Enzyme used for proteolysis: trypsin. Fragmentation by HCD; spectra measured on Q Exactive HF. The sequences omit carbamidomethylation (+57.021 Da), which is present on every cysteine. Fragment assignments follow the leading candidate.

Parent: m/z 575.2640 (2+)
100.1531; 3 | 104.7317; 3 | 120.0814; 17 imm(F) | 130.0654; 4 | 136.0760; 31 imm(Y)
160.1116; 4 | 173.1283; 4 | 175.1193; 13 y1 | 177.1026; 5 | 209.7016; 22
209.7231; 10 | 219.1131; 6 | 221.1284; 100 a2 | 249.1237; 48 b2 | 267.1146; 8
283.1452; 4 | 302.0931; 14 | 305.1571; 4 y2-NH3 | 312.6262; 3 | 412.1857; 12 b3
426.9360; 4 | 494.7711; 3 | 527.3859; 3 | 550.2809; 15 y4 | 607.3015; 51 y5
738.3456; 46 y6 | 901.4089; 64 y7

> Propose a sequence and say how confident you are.
#1 TFYMGPMFR [99%]

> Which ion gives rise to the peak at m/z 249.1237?
The identity of the m/z 249.1237 peak is b2: the first 2 residues (TF), charge 1+.